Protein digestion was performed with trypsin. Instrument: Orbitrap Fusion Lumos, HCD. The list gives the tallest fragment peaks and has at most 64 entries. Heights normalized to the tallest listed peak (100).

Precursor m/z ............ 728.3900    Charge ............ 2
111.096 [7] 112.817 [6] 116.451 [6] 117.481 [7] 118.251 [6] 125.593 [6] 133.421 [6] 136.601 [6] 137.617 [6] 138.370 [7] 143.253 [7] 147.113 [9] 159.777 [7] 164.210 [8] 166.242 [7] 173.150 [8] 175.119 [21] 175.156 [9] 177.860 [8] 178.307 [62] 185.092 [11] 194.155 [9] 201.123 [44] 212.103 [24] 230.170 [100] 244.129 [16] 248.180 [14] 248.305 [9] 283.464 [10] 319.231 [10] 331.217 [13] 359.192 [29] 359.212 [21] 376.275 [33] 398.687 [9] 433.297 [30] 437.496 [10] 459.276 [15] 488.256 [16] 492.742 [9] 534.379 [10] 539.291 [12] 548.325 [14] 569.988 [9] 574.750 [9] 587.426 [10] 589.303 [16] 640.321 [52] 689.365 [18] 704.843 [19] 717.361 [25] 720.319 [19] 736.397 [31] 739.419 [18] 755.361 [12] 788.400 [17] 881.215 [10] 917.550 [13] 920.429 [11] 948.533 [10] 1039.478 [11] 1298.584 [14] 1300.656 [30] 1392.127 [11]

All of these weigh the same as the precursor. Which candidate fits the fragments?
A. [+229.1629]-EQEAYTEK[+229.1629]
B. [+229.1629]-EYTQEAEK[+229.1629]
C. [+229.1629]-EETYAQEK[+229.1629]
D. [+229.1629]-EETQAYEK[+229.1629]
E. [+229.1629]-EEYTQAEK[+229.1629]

D
The matched b and y ions number 2 for A, 2 for B, 4 for C, 7 for D and 3 for E.

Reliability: 0.98
Identified fragments: 376.275 [y1] | 739.419 [y4] | 359.212 [b1] | 488.256 [b2] | 589.303 [b3] | 717.361 [b4] | 788.400 [b5] | 331.217 [a1] | 689.365 [a4] | 230.170 [tag ion]